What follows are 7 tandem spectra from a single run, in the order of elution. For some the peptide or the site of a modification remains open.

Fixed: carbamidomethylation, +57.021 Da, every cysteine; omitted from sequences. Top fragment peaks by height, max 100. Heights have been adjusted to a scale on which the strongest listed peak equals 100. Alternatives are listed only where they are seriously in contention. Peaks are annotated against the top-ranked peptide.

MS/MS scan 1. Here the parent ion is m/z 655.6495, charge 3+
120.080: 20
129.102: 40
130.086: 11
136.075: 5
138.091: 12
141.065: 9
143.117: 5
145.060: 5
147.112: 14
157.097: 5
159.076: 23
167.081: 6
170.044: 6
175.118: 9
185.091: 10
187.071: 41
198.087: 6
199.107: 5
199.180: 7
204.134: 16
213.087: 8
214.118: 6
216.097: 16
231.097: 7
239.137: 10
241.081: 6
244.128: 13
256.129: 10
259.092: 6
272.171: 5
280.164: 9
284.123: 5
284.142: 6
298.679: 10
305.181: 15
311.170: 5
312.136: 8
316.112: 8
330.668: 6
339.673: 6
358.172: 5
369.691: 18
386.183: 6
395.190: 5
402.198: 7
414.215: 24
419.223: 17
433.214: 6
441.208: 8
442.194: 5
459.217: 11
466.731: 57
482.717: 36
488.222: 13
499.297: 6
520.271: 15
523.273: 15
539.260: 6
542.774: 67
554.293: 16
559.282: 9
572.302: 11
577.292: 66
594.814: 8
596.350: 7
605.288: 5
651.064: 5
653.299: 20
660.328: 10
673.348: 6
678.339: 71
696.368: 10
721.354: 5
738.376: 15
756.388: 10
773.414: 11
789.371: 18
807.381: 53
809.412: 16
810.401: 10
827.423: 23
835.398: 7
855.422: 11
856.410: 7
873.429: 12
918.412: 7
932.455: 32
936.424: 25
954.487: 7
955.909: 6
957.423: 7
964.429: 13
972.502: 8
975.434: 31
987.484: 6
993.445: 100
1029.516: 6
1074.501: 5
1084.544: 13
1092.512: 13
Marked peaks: 147.112 (y1); 204.134 (y2); 305.181 (y3); 419.223 (y4); 520.271 (y5); 577.292 (y6); 678.339 (y7); 339.673 (y7^2); 807.381 (y8); 936.424 (y9); 993.445 (y10); 1092.512 (y11); 145.060 (b2); 244.128 (b3); 358.172 (b4); 459.217 (b5); 572.302 (b6); 673.348 (b7); 873.429 (b9); 972.502 (b10); 1029.516 (b11); 129.102 (y1-18); 130.086 (y1-17); 402.198 (y4-17); 559.282 (y6-18); 660.328 (y7-18); 330.668 (y7-18^2); 789.371 (y8-18); 395.190 (y8-18^2); 918.412 (y9-18); 975.434 (y10-18); 488.222 (y10-18^2); 1074.501 (y11-18); 441.208 (b5-18); 442.194 (b5-17); 554.293 (b6-18); 855.422 (b9-18); 856.410 (b9-17); 954.487 (b10-18); 141.065 (internal-TG-18); 157.097 (internal-GV); 159.076 (internal-TG); 187.071 (internal-GE); 198.087 (internal-NT-18); 213.087 (internal-TT[Formyl]-18); 214.118 (internal-VN); 216.097 (internal-NT); 231.097 (internal-TT[Formyl]); 241.081 (internal-EE-18); 259.092 (internal-EE); 316.112 (internal-GEE)
Peptide: SGVNTLTT[Formyl]AVGEETGTNTGK
Estimated probability: 0.70
Other contenders: SGVNTLT[Formyl]TAVGEETGTNTGK [0.10]; something unlisted [0.20]
Positional isomers that this scan does not fully resolve.
Measured neutral mass: 1963.927 Da

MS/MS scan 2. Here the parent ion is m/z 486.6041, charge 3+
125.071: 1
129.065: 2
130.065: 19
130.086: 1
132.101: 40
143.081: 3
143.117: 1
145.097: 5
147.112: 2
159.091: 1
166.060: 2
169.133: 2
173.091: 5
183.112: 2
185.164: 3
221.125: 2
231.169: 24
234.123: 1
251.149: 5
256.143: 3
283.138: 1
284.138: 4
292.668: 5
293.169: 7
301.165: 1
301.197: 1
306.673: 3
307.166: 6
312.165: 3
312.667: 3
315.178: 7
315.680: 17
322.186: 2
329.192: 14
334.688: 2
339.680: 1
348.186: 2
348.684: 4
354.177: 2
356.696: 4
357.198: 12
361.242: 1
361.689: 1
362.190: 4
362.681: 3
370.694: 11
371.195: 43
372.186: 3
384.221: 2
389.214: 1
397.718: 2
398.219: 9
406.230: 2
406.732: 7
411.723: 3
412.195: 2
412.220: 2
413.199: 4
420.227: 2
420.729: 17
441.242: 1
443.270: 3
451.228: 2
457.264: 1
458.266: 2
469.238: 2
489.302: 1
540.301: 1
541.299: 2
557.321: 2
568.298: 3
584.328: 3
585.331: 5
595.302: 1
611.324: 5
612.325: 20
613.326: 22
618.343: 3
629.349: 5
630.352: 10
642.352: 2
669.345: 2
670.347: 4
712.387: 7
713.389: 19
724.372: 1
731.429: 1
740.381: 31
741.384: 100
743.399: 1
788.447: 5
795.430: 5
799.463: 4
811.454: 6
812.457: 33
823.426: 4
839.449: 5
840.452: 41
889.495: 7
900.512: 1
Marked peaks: 147.112 (y1); 361.242 (y3); 489.302 (y4); 618.343 (y5); 731.429 (y6); 788.447 (y7); 889.495 (y8); 629.349 (y12^2); 143.081 (b2); 372.186 (b5); 469.238 (b6); 669.345 (b8); 839.449 (b10); 130.086 (y1-17); 301.165 (y5-17^2); 125.071 (b2-18); 354.177 (b5-18); 451.228 (b6-18); 441.242 (a6); 670.347 (b8 13C); 840.452 (b10 13C)
Peptide: AAGATPVTGLEQTLK selected as M+1
Estimated probability: 0.90
Other contenders: none close
Share of listed intensity explained: 13% | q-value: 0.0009 | Protein: Uncharacterized protein (NVIE_1457, A0A060HQ44) | Taxon: Nitrososphaera viennensis | Measured neutral mass: 1456.790 Da (M+1 peak)

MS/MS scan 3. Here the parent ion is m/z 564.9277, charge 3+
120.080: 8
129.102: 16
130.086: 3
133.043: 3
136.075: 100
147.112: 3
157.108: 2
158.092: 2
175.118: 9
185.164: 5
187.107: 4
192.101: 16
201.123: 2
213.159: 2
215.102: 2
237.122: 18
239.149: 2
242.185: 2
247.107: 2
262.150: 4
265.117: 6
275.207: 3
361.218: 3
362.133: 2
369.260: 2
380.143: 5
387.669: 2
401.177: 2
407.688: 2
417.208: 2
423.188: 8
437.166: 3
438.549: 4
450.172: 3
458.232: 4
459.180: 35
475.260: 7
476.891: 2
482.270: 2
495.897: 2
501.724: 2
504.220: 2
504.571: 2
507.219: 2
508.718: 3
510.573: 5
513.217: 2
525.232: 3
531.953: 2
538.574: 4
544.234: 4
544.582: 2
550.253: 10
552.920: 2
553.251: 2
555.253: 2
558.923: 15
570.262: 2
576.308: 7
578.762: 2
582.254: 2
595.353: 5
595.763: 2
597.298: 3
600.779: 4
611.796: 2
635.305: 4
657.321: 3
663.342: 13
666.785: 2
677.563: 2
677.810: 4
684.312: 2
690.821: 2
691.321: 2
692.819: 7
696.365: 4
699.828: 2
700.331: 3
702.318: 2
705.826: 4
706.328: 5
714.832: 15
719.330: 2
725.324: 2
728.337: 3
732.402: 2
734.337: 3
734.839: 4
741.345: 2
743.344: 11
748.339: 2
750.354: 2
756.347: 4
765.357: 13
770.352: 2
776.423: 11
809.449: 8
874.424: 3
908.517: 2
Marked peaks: 175.118 (y1); 262.150 (y2); 361.218 (y3); 475.260 (y4); 576.308 (y5); 663.342 (y6); 776.423 (y7); 508.718 (y9^2); 544.234 (y10^2); 600.779 (y11^2); 657.321 (y12^2); 438.549 (y12^3); 714.832 (y13^2); 476.891 (y13^3); 765.357 (y14^2); 510.573 (y14^3); 265.117 (b2); 380.143 (b3); 157.108 (y1-18); 158.092 (y1-17); 458.232 (y4-17); 705.826 (y13-18^2); 756.347 (y14-18^2); 247.107 (b2-18); 362.133 (b3-18); 237.122 (a2); 558.923 (p-18^3); 187.107 (internal-VS); 201.123 (internal-IS); 136.075 (imm(Y)); 706.328 (y13-18^2 13C)
Peptide: YTDLIASDISTNVSR with a calcium ion in place of two protons (+37.947 Da) (unlocalised)
Estimated probability: 0.90
Other contenders: none close
Protein: Uncharacterized protein (NVIE_016740, A0A060HS03) | Taxon: Nitrososphaera viennensis | Measured neutral mass: 1691.761 Da

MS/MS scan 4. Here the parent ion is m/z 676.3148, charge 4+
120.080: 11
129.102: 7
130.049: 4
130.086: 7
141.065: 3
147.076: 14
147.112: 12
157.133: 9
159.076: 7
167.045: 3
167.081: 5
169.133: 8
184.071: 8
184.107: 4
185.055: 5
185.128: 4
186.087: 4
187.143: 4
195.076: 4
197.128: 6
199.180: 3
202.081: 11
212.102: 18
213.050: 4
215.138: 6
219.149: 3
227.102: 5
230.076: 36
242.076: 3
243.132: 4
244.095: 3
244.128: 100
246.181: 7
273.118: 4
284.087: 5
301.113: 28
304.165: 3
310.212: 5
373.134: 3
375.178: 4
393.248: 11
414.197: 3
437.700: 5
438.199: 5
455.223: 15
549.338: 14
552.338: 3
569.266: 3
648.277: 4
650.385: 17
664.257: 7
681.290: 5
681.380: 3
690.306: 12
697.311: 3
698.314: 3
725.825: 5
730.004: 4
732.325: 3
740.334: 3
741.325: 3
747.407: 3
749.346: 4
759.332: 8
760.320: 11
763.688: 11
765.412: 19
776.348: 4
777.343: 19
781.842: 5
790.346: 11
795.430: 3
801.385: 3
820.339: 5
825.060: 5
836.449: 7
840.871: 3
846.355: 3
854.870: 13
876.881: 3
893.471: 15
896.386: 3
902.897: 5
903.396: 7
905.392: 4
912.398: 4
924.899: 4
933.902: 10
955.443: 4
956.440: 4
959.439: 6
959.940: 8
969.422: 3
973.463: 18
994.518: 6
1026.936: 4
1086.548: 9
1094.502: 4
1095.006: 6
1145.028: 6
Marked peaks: 147.112 (y1); 246.181 (y2); 393.248 (y3); 197.128 (y3^2); 549.338 (y5); 650.385 (y6); 765.412 (y7); 836.449 (y8); 893.471 (y9); 994.518 (y10); 902.897 (y17^2); 959.439 (y18^2); 1094.502 (y22^2); 1145.028 (y23^2); 230.076 (b2); 301.113 (b3); 414.197 (b4); 129.102 (y1-18); 130.086 (y1-17); 747.407 (y7-18); 213.050 (b2-17); 284.087 (b3-17); 202.081 (a2); 273.118 (a3); 304.165 (internal-GVF); 120.080 (imm(F)); 903.396 (y17^2 13C); 959.940 (y18^2 13C); 1095.006 (y22^2 13C)
Peptide: NDAITGGGVLTINDAEETGADTGVFVK with a calcium ion in place of two protons (+37.947 Da) (unlocalised)
Estimated probability: 0.90
Other contenders: none close
Protein: Uncharacterized protein (NVIE_016740, A0A060HS03) | Taxon: Nitrososphaera viennensis | Measured neutral mass: 2701.230 Da

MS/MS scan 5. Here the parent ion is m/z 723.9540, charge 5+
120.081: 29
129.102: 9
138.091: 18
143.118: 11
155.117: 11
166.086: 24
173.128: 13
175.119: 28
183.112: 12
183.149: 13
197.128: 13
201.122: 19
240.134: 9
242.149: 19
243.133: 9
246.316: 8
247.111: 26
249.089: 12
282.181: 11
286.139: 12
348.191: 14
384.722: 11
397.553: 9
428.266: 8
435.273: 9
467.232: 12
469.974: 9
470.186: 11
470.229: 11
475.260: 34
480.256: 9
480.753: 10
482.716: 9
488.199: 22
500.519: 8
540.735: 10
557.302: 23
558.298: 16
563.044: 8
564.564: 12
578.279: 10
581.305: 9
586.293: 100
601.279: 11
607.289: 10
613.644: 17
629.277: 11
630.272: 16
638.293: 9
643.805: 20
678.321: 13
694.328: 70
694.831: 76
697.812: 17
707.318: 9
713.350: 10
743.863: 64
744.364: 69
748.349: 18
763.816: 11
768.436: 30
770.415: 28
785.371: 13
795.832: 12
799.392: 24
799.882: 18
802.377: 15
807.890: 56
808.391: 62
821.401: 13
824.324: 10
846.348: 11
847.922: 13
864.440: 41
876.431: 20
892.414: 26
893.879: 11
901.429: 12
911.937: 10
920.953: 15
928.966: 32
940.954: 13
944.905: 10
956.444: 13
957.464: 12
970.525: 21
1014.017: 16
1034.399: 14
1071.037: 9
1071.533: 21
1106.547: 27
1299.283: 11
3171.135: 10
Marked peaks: 175.119 (y1); 475.260 (y4); 480.256 (y8^2); 586.293 (y10^2); 643.805 (y11^2); 694.328 (y12^2); 743.863 (y13^2); 807.890 (y14^2); 864.440 (y15^2); 928.966 (y16^2); 1014.017 (y18^2); 1071.037 (y19^2); 1106.547 (y20^2); 286.139 (internal-DGL); 480.753 (y8^2 13C); 694.831 (y12^2 13C); 744.364 (y13^2 13C); 808.391 (y14^2 13C); 1071.533 (y19^2 13C)
Peptide: NDDGLLGVTASITM[Oxidation]ANGIQ[Deamidated]LQVTDPDRNVDTAQR
Estimated probability: 0.75
Other contenders: NDDGLLGVTASITM[Oxidation]AN[Deamidated]GIQLQVTDPDRNVDTAQR [0.15]; something unlisted [0.10]
Positional isomers that this scan does not fully resolve.
Protein: Uncharacterized protein (NVIE_016740, A0A060HS03) | Taxon: Nitrososphaera viennensis | Measured neutral mass: 3614.734 Da

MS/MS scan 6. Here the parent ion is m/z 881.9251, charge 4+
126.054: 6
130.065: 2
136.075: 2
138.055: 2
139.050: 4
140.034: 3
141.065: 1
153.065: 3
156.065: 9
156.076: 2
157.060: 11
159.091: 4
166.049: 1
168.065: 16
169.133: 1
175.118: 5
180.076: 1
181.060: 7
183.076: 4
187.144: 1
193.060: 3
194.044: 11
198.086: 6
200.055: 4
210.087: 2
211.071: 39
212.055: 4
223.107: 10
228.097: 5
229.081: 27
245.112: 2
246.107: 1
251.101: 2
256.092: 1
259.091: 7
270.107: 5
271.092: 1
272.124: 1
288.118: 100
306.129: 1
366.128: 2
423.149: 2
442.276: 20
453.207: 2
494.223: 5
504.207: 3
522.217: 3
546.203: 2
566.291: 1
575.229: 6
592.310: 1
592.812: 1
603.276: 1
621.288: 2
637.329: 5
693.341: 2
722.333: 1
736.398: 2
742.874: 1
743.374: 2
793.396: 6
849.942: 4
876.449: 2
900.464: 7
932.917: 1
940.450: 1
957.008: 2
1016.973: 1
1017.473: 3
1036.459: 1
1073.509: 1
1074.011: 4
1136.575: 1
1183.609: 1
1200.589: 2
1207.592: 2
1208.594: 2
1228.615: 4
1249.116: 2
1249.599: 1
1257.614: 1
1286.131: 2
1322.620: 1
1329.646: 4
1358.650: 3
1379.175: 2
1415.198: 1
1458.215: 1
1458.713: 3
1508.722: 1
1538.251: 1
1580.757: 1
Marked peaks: 175.118 (y1); 453.207 (y3); 566.291 (y4); 637.329 (y5); 736.398 (y6); 940.450 (y8); 522.217 (b5); 1016.973 (b17^2); 1073.509 (b18^2); 876.449 (y8-64); 256.092 (b3-18); 504.207 (b5-18); 246.107 (a3); 494.223 (a5); 136.075 (imm(Y)); 159.091 (imm(W)); 1017.473 (b17^2 13C)
Peptide: DSAFTPAHW[Oxidation]WLYSHFVALPVGWGM[Oxidation]VAIYDR
Estimated probability: 0.15
Other contenders: DSAFTPAHWW[Oxidation]LYSHFVALPVGWGM[Oxidation]VAIYDR [0.15]; something unlisted [0.70]
Positional isomers that this scan does not fully resolve.
Measured neutral mass: 3523.671 Da

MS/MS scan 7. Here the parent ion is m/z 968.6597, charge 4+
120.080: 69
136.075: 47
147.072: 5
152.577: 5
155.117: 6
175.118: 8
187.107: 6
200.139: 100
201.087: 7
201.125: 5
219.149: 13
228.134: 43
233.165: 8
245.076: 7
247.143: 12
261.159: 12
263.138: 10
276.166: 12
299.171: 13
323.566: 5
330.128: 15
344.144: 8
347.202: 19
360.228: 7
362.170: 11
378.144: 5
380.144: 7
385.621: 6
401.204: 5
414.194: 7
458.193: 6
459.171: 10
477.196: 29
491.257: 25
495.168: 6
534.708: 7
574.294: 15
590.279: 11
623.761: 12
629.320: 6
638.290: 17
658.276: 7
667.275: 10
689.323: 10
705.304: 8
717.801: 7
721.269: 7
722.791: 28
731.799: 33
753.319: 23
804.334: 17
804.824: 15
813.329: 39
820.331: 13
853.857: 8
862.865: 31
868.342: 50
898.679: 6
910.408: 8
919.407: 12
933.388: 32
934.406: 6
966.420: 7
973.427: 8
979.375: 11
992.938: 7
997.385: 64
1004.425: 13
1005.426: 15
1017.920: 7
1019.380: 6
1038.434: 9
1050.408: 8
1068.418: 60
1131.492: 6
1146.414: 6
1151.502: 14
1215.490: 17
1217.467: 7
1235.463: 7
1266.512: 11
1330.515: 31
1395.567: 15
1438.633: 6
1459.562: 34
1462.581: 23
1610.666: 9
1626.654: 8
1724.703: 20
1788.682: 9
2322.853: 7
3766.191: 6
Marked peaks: 175.118 (y1); 276.166 (y2); 347.202 (y3); 491.257 (y5); 638.290 (y6); 753.319 (y7); 868.342 (y8); 997.385 (y9); 1068.418 (y10); 534.708 (y10^2); 1215.490 (y11); 1330.515 (y12); 1459.562 (y13); 1788.682 (y16); 1017.920 (y18^2); 228.134 (b2); 299.171 (b3); 414.194 (b4); 629.320 (b6); 973.427 (b9); 1131.492 (b11); 623.761 (b12^2); 667.275 (b13^2); 1462.581 (b14); 731.799 (b14^2); 813.329 (b15^2); 1724.703 (b16); 862.865 (b16^2); 919.407 (b17^2); 992.938 (b18^2); 574.294 (y6-64); 689.323 (y7-64); 933.388 (y9-64); 979.375 (y9-18); 1004.425 (y10-64); 1050.408 (y10-18); 1266.512 (y12-64); 1395.567 (y13-64); 721.269 (y13-18^2); 658.276 (b13-18^2); 722.791 (b14-18^2); 804.334 (b15-18^2); 804.824 (b15-17^2); 853.857 (b16-18^2); 910.408 (b17-18^2); 200.139 (a2); 201.087 (internal-AE); 219.149 (internal-FV-28); 233.165 (internal-IF-28); 245.076 (internal-ED); 247.143 (internal-FV); 261.159 (internal-IF); 263.138 (internal-YV); 330.128 (internal-VDD); 344.144 (internal-DVE); 360.228 (internal-VIF); 362.170 (internal-FVD); 380.144 (internal-SEY); 459.171 (internal-DDVE); 477.196 (internal-FVDD); 495.168 (internal-DSEY); 120.080 (imm(F)); 136.075 (imm(Y)); 1005.426 (y10-64 13C)
Peptide: NIADSKNDN[Deamidated]GTDSEYVIFVDDVEDFAEDDM[Oxidation]GSATR
Estimated probability: 0.85
Other contenders: NIADSKN[Deamidated]DNGTDSEYVIFVDDVEDFAEDDM[Oxidation]GSATR [0.10]
Positional isomers that this scan does not fully resolve.
Share of listed intensity explained: 86% | Protein: PEFG-CTERM sorting domain-containing protein (NVIE_013530, A0A060HPV9) | Taxon: Nitrososphaera viennensis | Measured neutral mass: 3870.610 Da

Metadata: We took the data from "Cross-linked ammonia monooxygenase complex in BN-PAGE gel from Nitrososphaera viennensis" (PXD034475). Derived from Nitrososphaera viennensis EN76. Membranes from ultracentrifugation, DDM extraction, BN-PAGE; AMO band cut and cross-linked in-gel with DSSO, trypsin digestion; nano-LC (UltiMate 3000 RSLC) on Q Exactive HF-X, with or without FAIMS at CV -40/-55/-70 V. Conditions of this sample: strain: EN76; material: membrane protein complex (ammonia monooxygenase band); treatment: DSSO cross-linking; medium: freshwater medium with ammonium chloride and pyruvate, continuous culture; extract: DDM membrane extract, BN-PAGE band 7. Proteins were subjected to digestion with trypsin. The data were collected using HCD fragmentation.